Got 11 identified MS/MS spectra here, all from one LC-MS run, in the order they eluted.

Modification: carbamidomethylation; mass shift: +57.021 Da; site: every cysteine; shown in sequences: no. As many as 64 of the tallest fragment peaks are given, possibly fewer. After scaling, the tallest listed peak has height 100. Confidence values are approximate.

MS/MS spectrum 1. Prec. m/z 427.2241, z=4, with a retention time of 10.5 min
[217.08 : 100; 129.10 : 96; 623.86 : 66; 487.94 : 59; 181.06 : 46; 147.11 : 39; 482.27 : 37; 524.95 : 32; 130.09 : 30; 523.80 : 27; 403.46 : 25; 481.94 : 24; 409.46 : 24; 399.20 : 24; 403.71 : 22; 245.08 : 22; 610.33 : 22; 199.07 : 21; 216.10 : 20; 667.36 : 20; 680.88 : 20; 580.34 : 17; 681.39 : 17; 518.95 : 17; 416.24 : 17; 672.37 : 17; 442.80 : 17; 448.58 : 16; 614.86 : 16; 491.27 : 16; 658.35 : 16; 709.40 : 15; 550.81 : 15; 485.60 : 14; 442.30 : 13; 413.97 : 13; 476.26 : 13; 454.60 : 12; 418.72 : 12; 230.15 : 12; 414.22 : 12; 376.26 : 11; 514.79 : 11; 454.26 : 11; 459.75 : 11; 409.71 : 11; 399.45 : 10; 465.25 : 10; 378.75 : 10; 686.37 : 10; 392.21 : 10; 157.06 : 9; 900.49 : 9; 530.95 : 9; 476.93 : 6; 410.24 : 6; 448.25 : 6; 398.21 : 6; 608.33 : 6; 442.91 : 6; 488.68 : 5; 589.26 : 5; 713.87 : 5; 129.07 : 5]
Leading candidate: DETNSIKREQETKK 99%
Bond coverage: 9 of 13 | Order not shown by the fragments: R8-E11, T12-K13
Assignments: 129.10 -> y1-H2O, 130.09 -> y1-NH3, 147.11 -> y1, 217.08 -> a2, 245.08 -> b2, 376.26 -> y3, 416.24 -> y10+++, 454.26 -> y11+++, 454.60 -> y11+++ isotope, 459.75 -> y7++, 487.94 -> y12+++, 514.79 -> y8-H2O++, 523.80 -> y8++, 530.95 -> y13+++, 580.34 -> y9++, 614.86 -> y10-H2O++, 623.86 -> y10++, 672.37 -> y11-NH3++, 680.88 -> y11++, 900.49 -> y7-H2O

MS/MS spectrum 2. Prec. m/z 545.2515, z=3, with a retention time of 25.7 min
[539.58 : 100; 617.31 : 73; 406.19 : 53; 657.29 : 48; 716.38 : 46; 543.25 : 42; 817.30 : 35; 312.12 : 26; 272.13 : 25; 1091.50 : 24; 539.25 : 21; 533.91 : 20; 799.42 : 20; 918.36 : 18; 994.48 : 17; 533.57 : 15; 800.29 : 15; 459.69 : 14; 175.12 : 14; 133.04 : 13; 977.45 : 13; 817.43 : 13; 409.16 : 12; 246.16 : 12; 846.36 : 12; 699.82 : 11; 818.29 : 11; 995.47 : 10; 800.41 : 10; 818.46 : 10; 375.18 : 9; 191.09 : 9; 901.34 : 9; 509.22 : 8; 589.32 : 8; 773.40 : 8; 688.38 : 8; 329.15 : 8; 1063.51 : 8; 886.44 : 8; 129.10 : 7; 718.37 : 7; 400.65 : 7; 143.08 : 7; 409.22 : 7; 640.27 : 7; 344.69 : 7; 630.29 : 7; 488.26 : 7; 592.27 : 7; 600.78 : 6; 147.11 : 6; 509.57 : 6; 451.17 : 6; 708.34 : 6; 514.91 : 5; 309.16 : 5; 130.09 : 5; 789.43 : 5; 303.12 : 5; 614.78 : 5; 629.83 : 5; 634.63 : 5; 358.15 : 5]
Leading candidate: SMRIEVTCNHCAR 99%
Bond coverage: 11 of 12 | Order not shown by the fragments: S1-M2
Assignments: 133.04 -> C(cam) immonium, 175.12 -> y1, 191.09 -> a2, 246.16 -> y2, 272.13 -> y4++, 309.16 -> b5++, 329.15 -> y5++, 358.15 -> b3-NH3, 375.18 -> b3, 400.65 -> y6-NH3++, 406.19 -> y3, 409.16 -> y6++, 409.22 -> b7++, 451.17 -> y7-NH3++, 459.69 -> y7++, 488.26 -> b4, 509.22 -> y8++, 539.25 -> precursor-H2O+++, 539.58 -> precursor-NH3+++, 543.25 -> y4, 589.32 -> a5, 614.78 -> b10++, 617.31 -> b5, 630.29 -> y10++, 640.27 -> y5-NH3, 657.29 -> y5, 688.38 -> a6, 699.82 -> y11-NH3++, 708.34 -> y11++, 716.38 -> b6, 789.43 -> a7, 799.42 -> b7-H2O, 800.29 -> y6-NH3, 800.41 -> b7-NH3, 817.43 -> b7, 901.34 -> y7-NH3, 918.36 -> y7, 977.45 -> b8, 1063.51 -> a9, 1091.50 -> b9

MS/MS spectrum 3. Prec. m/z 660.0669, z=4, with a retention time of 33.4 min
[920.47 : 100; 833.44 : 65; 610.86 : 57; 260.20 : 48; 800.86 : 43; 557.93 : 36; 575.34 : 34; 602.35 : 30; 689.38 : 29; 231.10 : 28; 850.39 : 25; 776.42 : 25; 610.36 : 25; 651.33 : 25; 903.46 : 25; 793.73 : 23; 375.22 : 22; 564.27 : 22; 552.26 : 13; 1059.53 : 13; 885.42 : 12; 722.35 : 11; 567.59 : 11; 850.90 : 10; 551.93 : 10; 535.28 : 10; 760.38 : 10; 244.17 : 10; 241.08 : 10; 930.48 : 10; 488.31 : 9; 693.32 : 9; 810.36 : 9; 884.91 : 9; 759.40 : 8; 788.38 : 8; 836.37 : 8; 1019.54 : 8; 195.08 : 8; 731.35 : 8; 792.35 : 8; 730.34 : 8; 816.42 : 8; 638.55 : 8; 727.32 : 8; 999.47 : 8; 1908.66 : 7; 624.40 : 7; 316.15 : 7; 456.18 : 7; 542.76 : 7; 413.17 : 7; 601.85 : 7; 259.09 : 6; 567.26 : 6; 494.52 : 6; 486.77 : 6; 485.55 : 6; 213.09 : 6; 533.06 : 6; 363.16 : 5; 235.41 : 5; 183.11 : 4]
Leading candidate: EETNFSHRTGKDSEVSGSNSLDLK 90%
Bond coverage: 10 of 23 | Order not shown by the fragments: T3-E14, L23-K24
Assignments: 231.10 -> a2, 241.08 -> b2-H2O, 259.09 -> b2, 260.20 -> y2, 316.15 -> internal-SEV, 375.22 -> y3, 456.18 -> b4-H2O, 488.31 -> y4, 575.34 -> y5, 689.38 -> y6, 731.35 -> y14-NH3++, 759.40 -> y7-NH3, 776.42 -> y7, 793.73 -> y22+++, 800.86 -> b14-H2O++, 816.42 -> y8-NH3, 833.44 -> y8, 850.39 -> b15-H2O++, 903.46 -> y9-NH3, 920.47 -> y9, 1019.54 -> y10

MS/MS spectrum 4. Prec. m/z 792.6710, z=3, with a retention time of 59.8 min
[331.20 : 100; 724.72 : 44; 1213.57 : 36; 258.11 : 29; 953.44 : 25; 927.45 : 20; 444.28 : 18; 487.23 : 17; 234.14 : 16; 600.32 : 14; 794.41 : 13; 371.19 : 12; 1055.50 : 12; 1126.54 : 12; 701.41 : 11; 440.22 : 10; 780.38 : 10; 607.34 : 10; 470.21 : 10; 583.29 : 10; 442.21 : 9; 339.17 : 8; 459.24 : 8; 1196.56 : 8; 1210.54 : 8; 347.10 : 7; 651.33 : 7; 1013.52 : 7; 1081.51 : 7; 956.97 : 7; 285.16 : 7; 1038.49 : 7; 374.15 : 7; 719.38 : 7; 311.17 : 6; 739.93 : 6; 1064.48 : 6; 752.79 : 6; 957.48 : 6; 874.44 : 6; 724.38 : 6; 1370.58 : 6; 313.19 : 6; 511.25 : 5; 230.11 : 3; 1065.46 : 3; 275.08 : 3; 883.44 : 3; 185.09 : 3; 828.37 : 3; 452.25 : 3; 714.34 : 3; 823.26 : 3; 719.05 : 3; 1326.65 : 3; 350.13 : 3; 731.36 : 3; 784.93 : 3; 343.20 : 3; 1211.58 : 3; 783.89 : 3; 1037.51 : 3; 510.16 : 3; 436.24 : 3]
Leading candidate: MANGLIMNCCEQCGEYLPSK via the M+1 peak 90%
Bond coverage: 12 of 19 | Order not shown by the fragments: M1-G4, N8-C9, C13-E15, S19-K20
Assignments: 185.09 -> internal-PS, 230.11 -> internal-EQ-CO, 234.14 -> y2, 258.11 -> internal-EQ, 275.08 -> internal-NC, 285.16 -> internal-NGL, 313.19 -> y3-H2O, 331.20 -> y3, 347.10 -> internal-CGE, 350.13 -> internal-GEY, 374.15 -> b4, 444.28 -> y4, 459.24 -> a5, 470.21 -> b5-NH3, 487.23 -> b5, 583.29 -> b6-NH3, 600.32 -> b6, 607.34 -> y5, 714.34 -> b7-NH3, 731.36 -> b7, 828.37 -> b8-NH3, 953.44 -> y8, 1064.48 -> y9-NH3, 1081.51 -> y9, 1210.54 -> y10, 1370.58 -> y11

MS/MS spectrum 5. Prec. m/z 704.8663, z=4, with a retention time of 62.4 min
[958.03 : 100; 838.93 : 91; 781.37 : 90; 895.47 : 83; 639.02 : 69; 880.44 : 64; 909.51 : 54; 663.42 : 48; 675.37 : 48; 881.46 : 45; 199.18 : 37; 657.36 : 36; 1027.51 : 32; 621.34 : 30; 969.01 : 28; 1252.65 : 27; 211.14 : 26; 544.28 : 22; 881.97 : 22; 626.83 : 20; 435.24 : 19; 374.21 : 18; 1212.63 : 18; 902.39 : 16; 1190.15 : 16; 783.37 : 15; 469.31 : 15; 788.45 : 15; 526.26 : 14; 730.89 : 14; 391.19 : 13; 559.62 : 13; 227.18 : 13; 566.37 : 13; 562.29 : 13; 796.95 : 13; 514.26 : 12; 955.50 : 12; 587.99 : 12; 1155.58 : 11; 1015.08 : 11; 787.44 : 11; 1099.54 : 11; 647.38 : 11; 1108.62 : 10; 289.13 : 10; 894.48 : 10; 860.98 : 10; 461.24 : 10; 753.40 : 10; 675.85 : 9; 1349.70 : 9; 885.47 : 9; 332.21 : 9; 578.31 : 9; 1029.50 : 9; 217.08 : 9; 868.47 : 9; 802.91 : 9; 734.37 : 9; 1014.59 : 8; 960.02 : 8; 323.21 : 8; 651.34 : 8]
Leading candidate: TDLSEHRFLLHGVGNIFVCSVCKK 90%
Bond coverage: 11 of 23 | Order not shown by the fragments: T1-D2, L3-L9, G12-V13, G14-N15, S20-V21, C22-K24
Assignments: 217.08 -> b2, 391.19 -> y6++, 435.24 -> y3, 514.26 -> y8++, 559.62 -> b15+++, 562.29 -> y9-NH3++, 621.34 -> y5, 734.37 -> y13++, 753.40 -> b13++, 781.37 -> y6, 802.91 -> y14++, 838.93 -> b15++, 880.44 -> y7, 895.47 -> b16++, 969.01 -> b17++, 1027.51 -> y8, 1099.54 -> b9, 1212.63 -> b10, 1349.70 -> b11

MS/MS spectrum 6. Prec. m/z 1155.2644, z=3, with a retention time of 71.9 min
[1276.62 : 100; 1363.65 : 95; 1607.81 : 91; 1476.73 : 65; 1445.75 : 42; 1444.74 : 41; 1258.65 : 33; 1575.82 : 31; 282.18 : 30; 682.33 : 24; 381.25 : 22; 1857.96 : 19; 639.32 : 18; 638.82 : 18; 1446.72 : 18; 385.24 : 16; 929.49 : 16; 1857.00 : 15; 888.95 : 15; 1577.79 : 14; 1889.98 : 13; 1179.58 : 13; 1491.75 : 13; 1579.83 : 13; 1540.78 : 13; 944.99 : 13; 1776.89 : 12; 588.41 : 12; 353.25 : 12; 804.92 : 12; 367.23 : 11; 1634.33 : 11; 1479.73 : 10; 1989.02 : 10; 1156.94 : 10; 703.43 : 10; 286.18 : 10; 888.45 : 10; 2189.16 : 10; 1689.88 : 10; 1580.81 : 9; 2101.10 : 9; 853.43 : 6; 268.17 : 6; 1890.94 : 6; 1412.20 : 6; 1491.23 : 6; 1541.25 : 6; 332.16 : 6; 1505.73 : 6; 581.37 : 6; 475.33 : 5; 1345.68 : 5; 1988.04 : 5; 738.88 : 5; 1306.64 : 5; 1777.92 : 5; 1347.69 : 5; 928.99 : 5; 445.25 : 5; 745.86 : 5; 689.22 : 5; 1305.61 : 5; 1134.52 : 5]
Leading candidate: VVSVVSATERTEWYPALVISPSCNDDITVKK 90%
Bond coverage: 14 of 30 | Order not shown by the fragments: V1-S3, V5-E12, P15-A16, S22-D25, T28-K31
Assignments: 268.17 -> b3-H2O, 282.18 -> internal-PAL, 286.18 -> b3, 332.16 -> internal-YPA, 367.23 -> b4-H2O, 381.25 -> internal-PALV, 385.24 -> b4, 445.25 -> internal-YPAL, 475.33 -> y4, 581.37 -> internal-PALVIS, 588.41 -> y5, 638.82 -> y11++, 639.32 -> y11++ isotope, 682.33 -> y12++, 689.22 -> internal-PSCNDD, 703.43 -> y6, 738.88 -> y13++, 888.45 -> b16++, 888.95 -> b16++ isotope, 928.99 -> y17++, 944.99 -> b17++, 1179.58 -> y10, 1258.65 -> b12, 1276.62 -> y11, 1363.65 -> y12, 1444.74 -> b13, 1445.75 -> b13 isotope, 1476.73 -> y13, 1575.82 -> y14, 1580.81 -> y28-H2O++, 1607.81 -> b14, 1857.00 -> y17, 1988.04 -> b18

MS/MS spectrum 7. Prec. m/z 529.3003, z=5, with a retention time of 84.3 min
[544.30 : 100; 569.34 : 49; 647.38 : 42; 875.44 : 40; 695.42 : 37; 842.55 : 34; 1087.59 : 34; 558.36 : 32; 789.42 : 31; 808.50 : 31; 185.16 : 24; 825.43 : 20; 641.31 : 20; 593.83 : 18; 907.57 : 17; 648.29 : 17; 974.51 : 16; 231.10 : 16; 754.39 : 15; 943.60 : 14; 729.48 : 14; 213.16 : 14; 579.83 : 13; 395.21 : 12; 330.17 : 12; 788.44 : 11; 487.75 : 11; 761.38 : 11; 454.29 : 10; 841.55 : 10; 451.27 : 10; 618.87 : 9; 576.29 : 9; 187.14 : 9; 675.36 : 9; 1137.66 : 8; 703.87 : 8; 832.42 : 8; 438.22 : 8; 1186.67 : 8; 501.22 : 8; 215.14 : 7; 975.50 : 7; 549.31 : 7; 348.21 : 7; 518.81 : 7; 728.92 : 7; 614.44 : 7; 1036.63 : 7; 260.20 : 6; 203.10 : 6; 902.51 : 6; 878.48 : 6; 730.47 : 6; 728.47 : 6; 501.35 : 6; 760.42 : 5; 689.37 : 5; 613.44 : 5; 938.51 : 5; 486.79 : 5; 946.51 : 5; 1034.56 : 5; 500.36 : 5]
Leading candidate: IVSTHHLLADVYGVTEVLHGLQLK 99%
Bond coverage: 16 of 23 | Order not shown by the fragments: I1-V2, S3-H6, G20-Q22, L23-K24
Assignments: 185.16 -> a2, 203.10 -> internal-TE-CO, 213.16 -> b2, 231.10 -> internal-TE, 260.20 -> y2, 330.17 -> internal-VTE, 348.21 -> y6++, 451.27 -> b8++, 454.29 -> y8++, 486.79 -> b9++, 518.81 -> y9++, 544.30 -> b10++, 558.36 -> y5, 569.34 -> y10++, 593.83 -> b11++, 618.87 -> y11++, 647.38 -> y12++, 675.36 -> b6, 695.42 -> y6, 703.87 -> b13++, 728.92 -> y13++, 788.44 -> b7, 808.50 -> y7, 907.57 -> y8, 1036.63 -> y9, 1087.59 -> b10, 1137.66 -> y10, 1186.67 -> b11

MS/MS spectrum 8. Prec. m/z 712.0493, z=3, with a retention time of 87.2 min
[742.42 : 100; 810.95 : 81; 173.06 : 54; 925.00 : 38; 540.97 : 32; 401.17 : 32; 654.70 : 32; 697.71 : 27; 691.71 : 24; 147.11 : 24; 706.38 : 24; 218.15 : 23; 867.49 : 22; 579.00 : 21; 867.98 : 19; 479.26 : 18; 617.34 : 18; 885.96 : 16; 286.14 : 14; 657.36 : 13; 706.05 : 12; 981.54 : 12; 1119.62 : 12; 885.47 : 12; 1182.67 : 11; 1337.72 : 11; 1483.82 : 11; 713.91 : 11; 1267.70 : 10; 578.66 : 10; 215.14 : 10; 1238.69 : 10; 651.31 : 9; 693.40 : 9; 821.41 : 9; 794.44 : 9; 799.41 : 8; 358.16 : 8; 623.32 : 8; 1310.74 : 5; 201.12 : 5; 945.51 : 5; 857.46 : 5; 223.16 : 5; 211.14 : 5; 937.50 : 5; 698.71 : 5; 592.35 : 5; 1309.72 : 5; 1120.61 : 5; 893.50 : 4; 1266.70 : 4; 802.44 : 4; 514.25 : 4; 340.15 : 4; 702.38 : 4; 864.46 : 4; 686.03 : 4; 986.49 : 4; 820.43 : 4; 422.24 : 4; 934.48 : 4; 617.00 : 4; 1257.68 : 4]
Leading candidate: [+43.0058]-ELDLHGLYTRVTTLGGFAK 99%
Bond coverage: 16 of 18 | Order not shown by the fragments: Y8-R10
Assignments: 147.11 -> y1, 173.06 -> b1, 201.12 -> y2-NH3, 215.14 -> internal-TL, 218.15 -> y2, 286.14 -> b2, 401.17 -> b3, 422.24 -> y4, 479.26 -> y5, 514.25 -> b4, 578.66 -> y16+++, 579.00 -> y16+++ isotope, 592.35 -> y6, 617.00 -> y17+++, 623.32 -> a5, 651.31 -> b5, 654.70 -> y18+++, 657.36 -> y12++, 693.40 -> y7, 706.05 -> precursor-H2O+++, 706.38 -> precursor-NH3+++, 713.91 -> y13++, 742.42 -> y14++, 794.44 -> y8, 802.44 -> y15-NH3++, 810.95 -> y15++, 821.41 -> b7, 867.49 -> y16++, 885.47 -> b16++, 885.96 -> b16++ isotope, 893.50 -> y9, 925.00 -> y17++, 981.54 -> y18++, 1483.82 -> y14

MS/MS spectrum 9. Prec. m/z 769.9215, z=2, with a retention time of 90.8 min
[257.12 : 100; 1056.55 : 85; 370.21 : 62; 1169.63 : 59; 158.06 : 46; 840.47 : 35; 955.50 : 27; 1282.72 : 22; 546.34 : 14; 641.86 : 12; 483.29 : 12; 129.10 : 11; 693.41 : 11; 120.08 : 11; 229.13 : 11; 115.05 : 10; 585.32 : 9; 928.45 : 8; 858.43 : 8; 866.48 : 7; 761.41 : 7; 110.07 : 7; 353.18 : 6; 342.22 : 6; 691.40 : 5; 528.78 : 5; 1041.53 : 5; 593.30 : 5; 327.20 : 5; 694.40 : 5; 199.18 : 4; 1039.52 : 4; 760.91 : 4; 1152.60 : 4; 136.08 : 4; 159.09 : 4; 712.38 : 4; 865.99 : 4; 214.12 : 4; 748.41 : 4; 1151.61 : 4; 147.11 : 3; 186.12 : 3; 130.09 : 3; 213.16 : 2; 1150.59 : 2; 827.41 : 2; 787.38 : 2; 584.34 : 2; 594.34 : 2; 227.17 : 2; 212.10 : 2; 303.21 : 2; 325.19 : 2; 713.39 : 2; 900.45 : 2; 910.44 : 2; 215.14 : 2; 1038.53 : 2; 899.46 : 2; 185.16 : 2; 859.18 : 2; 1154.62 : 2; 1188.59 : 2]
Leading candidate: [+43.0058]-NVLITDFFGSVRK 99%
Bond coverage: 10 of 12 | Order not shown by the fragments: G9-V11
Assignments: 120.08 -> F immonium, 129.10 -> y1-H2O, 130.09 -> y1-NH3, 147.11 -> y1, 158.06 -> b1, 185.16 -> internal-VL-CO, 199.18 -> internal-LI-CO, 213.16 -> internal-VL, 215.14 -> internal-IT, 227.17 -> internal-LI, 229.13 -> a2, 257.12 -> b2, 303.21 -> y2, 342.22 -> a3, 353.18 -> b3-NH3, 370.21 -> b3, 483.29 -> b4, 528.78 -> y9++, 546.34 -> y5, 584.34 -> b5, 585.32 -> y10++, 641.86 -> y11++, 691.40 -> y12++, 693.41 -> y6, 760.91 -> precursor-H2O++, 761.41 -> precursor-NH3++, 840.47 -> y7, 955.50 -> y8, 1038.53 -> y9-H2O, 1039.52 -> y9-NH3, 1056.55 -> y9, 1151.61 -> y10-H2O, 1152.60 -> y10-NH3, 1169.63 -> y10, 1282.72 -> y11

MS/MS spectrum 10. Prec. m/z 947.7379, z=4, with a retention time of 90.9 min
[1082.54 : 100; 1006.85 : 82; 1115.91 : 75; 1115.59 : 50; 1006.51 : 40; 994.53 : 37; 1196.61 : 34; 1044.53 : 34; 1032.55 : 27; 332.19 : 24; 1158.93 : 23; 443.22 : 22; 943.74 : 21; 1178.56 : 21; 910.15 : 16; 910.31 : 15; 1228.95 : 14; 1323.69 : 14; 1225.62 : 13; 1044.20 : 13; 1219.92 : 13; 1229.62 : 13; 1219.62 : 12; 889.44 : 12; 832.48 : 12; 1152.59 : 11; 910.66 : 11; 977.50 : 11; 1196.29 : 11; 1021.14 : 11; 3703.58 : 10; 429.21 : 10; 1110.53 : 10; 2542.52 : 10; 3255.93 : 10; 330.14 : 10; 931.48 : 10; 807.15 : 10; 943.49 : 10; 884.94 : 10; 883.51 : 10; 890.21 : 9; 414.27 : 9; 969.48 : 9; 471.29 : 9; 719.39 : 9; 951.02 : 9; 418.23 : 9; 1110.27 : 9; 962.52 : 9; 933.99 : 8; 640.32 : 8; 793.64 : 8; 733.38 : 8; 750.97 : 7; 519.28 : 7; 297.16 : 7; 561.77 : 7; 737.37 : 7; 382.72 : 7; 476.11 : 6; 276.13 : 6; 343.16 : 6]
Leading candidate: ISNQVDLSNVCAQYRQVRFYEGVVELSLTAAEK via the M+1 peak 85%
Bond coverage: 10 of 32 | Order not shown by the fragments: I1-S2, N3-Q4, N9-E25, S27-L28, A30-K33
Assignments: 297.16 -> b3-H2O, 330.14 -> internal-SNQ, 343.16 -> internal-QVD, 418.23 -> y4, 429.21 -> internal-SNQV, 443.22 -> b4, 519.28 -> y5, 719.39 -> y7, 832.48 -> y8, 977.50 -> y25+++, 1006.51 -> y26+++, 1006.85 -> y26+++ isotope, 1044.20 -> y27+++, 1044.53 -> y27+++ isotope, 1082.54 -> y28+++, 1115.59 -> y29+++, 1196.29 -> y31+++

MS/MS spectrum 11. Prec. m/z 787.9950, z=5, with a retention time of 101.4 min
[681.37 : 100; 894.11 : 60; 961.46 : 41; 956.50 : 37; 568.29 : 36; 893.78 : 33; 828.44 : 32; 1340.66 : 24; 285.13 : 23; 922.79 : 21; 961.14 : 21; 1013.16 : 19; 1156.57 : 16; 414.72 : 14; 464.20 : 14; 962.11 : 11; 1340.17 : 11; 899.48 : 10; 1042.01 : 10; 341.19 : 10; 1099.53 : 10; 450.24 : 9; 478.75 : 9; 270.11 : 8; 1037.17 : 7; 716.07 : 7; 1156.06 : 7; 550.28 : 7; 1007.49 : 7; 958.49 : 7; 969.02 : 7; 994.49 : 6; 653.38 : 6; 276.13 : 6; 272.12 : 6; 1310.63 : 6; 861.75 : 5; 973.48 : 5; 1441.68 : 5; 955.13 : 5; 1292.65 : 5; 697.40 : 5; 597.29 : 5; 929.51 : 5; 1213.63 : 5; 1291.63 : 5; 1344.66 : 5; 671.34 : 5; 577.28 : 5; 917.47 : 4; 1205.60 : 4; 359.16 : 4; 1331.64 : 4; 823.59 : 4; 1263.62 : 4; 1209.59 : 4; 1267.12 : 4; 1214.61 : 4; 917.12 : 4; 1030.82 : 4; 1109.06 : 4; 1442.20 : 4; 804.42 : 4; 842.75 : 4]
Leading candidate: HFPSVIFAGVDSPGDVLDHTYQELFRAGGFVISDDK 99%
Bond coverage: 18 of 35 | Order not shown by the fragments: H1-F2, P3-S4, G14-D15, T20-V31, S33-K36
Assignments: 270.11 -> internal-PGD, 272.12 -> internal-GVD, 276.13 -> internal-FAG, 285.13 -> b2, 341.19 -> b6++, 359.16 -> y3-H2O, 414.72 -> b7++, 450.24 -> b8++, 464.20 -> y4, 478.75 -> b9++, 550.28 -> b5-H2O, 568.29 -> b5, 577.28 -> y5, 597.29 -> internal-PGDVLD, 653.38 -> a6, 681.37 -> b6, 828.44 -> b7, 893.78 -> y24+++, 894.11 -> y24+++ isotope, 899.48 -> b8, 922.79 -> y25+++, 956.50 -> b9, 961.14 -> y26+++, 961.46 -> y26+++ isotope, 973.48 -> y17++, 1013.16 -> y28+++, 1042.01 -> y18++, 1099.53 -> y19++, 1156.06 -> y20++, 1156.57 -> y32+++, 1205.60 -> y21++, 1291.63 -> y23++, 1331.64 -> y24-NH3++, 1340.17 -> y24++, 1340.66 -> y24++ isotope

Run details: The sample was taken from Homo sapiens. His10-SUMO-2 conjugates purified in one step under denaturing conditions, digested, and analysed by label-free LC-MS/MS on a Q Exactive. Recorded for this sample: strain: U2OS; treatment: hydroxyurea; time: 24 h; extract: His10-SUMO-2 conjugate purification (denaturing). Enzyme used for proteolysis: trypsin. The fragmentation method was HCD.